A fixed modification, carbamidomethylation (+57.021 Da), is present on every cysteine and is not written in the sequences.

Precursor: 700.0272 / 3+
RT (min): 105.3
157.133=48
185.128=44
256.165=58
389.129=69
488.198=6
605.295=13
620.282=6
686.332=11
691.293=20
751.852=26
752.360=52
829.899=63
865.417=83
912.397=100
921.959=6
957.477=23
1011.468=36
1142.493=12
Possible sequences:
  ALAIAGVMGGEHSGVNTEKTR - fairly high
Modifications: none
Elemental formula: C87H148N28O30S
Calculated mass: 2097.0637 Da
Share of listed intensity explained: 54%
Bond coverage: 6 of 20
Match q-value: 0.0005
Annotated peaks: 157.133 (a2+), 185.128 (b2+), 256.165 (b3+), 686.332 (y13++), 751.852 (y14++), 829.899 (y16++), 865.417 (y17++), 921.959 (y18++), 957.477 (y19++)

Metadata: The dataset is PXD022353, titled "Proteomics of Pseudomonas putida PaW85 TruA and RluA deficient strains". Sampled organism(s): Pseudomonas putida KT2440. Recorded for this sample: strain: PaW85 (KT2440 isogenic); material: whole cells; genotype: truA deletion; medium: M9 glucose + casamino acids; time: mid-log phase. For digestion, trypsin was used. Spectra from LTQ Orbitrap XL.